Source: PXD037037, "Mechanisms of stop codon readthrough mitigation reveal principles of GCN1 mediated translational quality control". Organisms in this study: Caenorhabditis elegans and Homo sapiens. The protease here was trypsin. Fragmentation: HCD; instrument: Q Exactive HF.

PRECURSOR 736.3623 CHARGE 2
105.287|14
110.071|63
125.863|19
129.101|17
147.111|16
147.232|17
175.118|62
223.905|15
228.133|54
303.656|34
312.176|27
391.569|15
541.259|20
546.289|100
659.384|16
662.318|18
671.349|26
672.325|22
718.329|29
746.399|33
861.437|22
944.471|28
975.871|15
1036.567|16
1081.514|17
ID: LNVHM(ox)DSIPHHR
Posterior probability: 99%
PTMs: oxidation on M5
Chemical formula: C62H98N22O18S
Precursor mass error: -3.4 ppm
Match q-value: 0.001
Source protein: Thioredoxin reductase-like selenoprotein T (SELENOT, P62341)
Observed mass: 1470.710 Da
Order taken from the database: L1-N2, V3-M5, P9-H10
Interpreted peaks:
imm H 110.071
y1 175.118
b2 228.133
y2 312.176
y4 546.289
y5 659.384
y6 746.399
y7 861.437
y8-CH4SO 944.471